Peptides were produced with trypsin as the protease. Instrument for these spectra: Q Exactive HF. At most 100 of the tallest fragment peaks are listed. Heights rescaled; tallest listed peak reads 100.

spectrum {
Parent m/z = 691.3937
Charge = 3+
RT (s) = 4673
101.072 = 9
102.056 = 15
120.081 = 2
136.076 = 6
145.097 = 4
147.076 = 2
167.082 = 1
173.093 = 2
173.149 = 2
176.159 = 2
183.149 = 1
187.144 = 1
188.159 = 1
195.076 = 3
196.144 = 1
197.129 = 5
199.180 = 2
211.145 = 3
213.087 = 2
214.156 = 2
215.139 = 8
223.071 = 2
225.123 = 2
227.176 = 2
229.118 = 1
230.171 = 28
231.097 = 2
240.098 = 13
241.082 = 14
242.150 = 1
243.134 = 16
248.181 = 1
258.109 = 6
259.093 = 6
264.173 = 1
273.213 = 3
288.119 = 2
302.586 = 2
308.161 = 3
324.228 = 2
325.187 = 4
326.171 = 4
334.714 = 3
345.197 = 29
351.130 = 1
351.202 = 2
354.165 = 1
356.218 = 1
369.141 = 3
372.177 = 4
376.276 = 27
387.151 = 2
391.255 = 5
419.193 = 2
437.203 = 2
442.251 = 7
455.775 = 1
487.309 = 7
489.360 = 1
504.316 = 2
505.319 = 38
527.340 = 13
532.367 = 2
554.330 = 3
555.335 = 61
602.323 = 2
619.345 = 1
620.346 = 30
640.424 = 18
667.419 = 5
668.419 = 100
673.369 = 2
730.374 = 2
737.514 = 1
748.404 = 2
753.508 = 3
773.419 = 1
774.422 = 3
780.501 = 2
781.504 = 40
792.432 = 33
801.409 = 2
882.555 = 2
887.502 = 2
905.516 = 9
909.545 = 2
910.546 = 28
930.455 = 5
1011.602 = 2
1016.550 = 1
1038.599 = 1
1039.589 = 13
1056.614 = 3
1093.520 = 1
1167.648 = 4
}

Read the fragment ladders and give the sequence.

The precursor at m/z 691.3937 with charge 3+ has a neutral mass of 2071.159 Da.

y ions, from the C-terminus, starting at water plus a proton (19.018):
y1 376.276: +357.258 = K(+229.16)
y2 505.319: +129.043 = E
y3 620.346: +115.027 = D
y5 792.432: +172.086 = a gap, perhaps A + T
y6 905.516: +113.084 = L/I
Interval from the last y ion to the full peptide (MH+): 1166.65 = an unresolved gap

b ions, from the N-terminus, starting at a proton (1.007):
b1 345.197: +344.190 = D with the terminal +229.16
b2 442.251: +97.054 = P
b3 555.335: +113.084 = L/I
b4 668.419: +113.084 = L/I
b5 781.504: +113.085 = L/I
b6 910.546: +129.042 = E
b7 1039.589: +129.043 = E
b8 1167.648: +128.059 = Q

Result: [TMT6plex]-DPLLLEEQL[172.086]DEK[TMT6plex], incomplete where a mass is shown. Mass does not tell L from I, so L stands for either.

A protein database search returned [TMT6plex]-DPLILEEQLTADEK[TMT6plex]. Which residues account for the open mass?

172.086 = TA (calculated 172.085)
The peptide's calculated mass is 2071.145 Da.

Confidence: almost certain, 99%
Peak identities: 101.072 = imm. Q, 102.056 = imm. E, 145.097 = TA-CO internal, 173.093 = TA internal, 183.149 = PL-CO internal, 187.144 = LT-CO internal, 197.129 = LT-H2O internal, 199.180 = LI-CO internal, 211.145 = PL internal, 214.156 = QL-CO internal, 215.139 = LT internal, 225.123 = LE-H2O internal, 227.176 = LI internal, 230.171 = tag ion, 231.097 = EE-CO internal, 240.098 = EQ-H2O internal, 241.082 = EE-H2O internal, 242.150 = QL internal, 243.134 = LE internal, 258.109 = EQ internal, 259.093 = EE internal, 288.119 = TAD internal, 324.228 = PLI internal, 345.197 = b1, 354.165 = LEE-H2O internal, 356.218 = ILE internal, 369.141 = EEQ-H2O internal, 372.177 = LEE internal, 376.276 = y1, 387.151 = EEQ internal, 442.251 = b2, 487.309 = y2-H2O, 505.319 = y2, 527.340 = a3, 555.335 = b3, 620.346 = y3, 640.424 = a4, 668.419 = b4, 673.369 = y4-H2O, 753.508 = a5, 774.422 = y5-H2O, 781.504 = b5, 792.432 = y5, 882.555 = a6, 887.502 = y6-H2O, 905.516 = y6, 910.546 = b6, 1016.550 = y7-NH3, 1039.589 = b7, 1167.648 = b8